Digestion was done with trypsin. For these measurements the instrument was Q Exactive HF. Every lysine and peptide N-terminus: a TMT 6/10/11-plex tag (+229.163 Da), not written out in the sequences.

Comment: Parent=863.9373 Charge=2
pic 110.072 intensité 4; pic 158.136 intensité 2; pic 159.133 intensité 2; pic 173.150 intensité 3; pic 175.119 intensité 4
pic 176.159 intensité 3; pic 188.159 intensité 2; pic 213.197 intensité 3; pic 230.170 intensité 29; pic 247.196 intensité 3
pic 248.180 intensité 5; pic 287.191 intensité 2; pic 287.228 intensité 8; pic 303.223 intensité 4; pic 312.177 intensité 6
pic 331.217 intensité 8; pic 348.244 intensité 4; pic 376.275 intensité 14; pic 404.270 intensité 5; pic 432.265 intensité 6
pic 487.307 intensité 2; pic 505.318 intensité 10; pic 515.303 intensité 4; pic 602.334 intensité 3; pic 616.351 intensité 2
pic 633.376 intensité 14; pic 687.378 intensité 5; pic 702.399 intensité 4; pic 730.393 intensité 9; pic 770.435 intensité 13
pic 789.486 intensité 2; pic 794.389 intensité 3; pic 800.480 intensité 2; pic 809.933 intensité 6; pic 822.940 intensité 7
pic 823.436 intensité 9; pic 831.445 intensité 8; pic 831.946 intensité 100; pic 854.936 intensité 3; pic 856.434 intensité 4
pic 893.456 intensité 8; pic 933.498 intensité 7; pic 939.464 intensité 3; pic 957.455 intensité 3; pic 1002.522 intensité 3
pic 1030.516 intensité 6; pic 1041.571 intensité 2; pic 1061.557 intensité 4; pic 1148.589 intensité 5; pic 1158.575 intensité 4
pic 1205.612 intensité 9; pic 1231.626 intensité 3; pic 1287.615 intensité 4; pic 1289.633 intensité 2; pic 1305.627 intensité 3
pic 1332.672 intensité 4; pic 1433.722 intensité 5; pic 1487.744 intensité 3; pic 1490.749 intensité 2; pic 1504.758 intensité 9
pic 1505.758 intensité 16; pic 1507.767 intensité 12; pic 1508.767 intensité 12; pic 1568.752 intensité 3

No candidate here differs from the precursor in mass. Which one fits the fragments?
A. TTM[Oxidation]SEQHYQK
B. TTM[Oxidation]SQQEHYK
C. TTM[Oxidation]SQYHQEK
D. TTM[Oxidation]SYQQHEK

C
The number of matched b and y ions is 5 for A, 7 for B, 11 for C and 8 for D.

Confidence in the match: 99%
Peak assignments: 110.072 imm H; 230.170 tag ion; 303.223 a(1); 331.217 b(1); 376.275 y(1); 404.270 a(2); 432.265 b(2); 487.307 y(2)-H2O; 505.318 y(2); 515.303 b(3)-CH4SO; 602.334 b(4)-CH4SO; 616.351 y(3)-NH3; 633.376 y(3); 730.393 b(5)-CH4SO; 770.435 y(4); 794.389 b(5); 831.946 prec-CH4SO++; 854.936 prec-H2O++; 893.456 b(6)-CH4SO; 933.498 y(5); 957.455 b(6); 1030.516 b(7)-CH4SO; 1061.557 y(6); 1148.589 y(7); 1158.575 b(8)-CH4SO; 1231.626 y(8)-CH4SO; 1287.615 b(9)-CH4SO; 1332.672 y(9)-CH4SO